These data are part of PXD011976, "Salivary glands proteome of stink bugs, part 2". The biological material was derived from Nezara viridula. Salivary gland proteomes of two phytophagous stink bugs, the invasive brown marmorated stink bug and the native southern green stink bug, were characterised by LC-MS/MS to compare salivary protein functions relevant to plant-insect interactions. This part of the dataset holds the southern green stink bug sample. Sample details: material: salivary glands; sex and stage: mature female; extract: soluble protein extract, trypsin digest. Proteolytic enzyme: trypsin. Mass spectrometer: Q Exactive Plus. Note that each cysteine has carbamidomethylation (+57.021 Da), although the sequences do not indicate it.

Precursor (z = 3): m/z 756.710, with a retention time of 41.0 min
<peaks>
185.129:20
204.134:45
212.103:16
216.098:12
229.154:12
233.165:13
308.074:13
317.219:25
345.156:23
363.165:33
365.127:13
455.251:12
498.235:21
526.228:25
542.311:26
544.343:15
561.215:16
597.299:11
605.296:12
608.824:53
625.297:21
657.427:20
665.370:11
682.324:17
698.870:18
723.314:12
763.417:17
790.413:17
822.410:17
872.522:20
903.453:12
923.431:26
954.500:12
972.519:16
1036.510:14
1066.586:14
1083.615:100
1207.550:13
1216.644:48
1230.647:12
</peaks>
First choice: FSQYVGPVCM[Oxidation]PNSQLNLLGK (99%)
Modifications: oxidation on M10; Monoisotopic mass: 2267.1079 Da; Residues whose order the peaks leave open: F1-Q3, P7-C9, P11-N12, S13-Q14, N16-L17, G19-K20
Annotation:
<peaks>
185.129:20 (?)
204.134:45 (y2)
212.103:16 (int(PN))
216.098:12 (int(SQ))
229.154:12 (?)
233.165:13 (?)
308.074:13 (int(CM[Oxidation]))
317.219:25 (y3)
345.156:23 (b3-H2O)
363.165:33 (b3)
365.127:13 (?)
455.251:12 (?)
498.235:21 (a4)
526.228:25 (b4)
542.311:26 (y10^2)
544.343:15 (y5)
561.215:16 (?)
597.299:11 (a5)
605.296:12 (?)
608.824:53 (?)
625.297:21 (b5)
657.427:20 (y6)
665.370:11 (?)
682.324:17 (b6)
698.870:18 (?)
723.314:12 (?)
763.417:17 (?)
790.413:17 (y15-CH4SO^2)
822.410:17 (y15^2)
872.522:20 (y8)
903.453:12 (?)
923.431:26 (?)
954.500:12 (?)
972.519:16 (?)
1036.510:14 (?)
1066.586:14 (y10-NH3)
1083.615:100 (y10)
1207.550:13 (?)
1216.644:48 (?)
1230.647:12 (y11)
</peaks>
Likely also present: GFCLISLGSEESSK, 2+, precursor 757.36. Ions: b3 365.127, y7 723.314, y9 923.431, y10 1036.510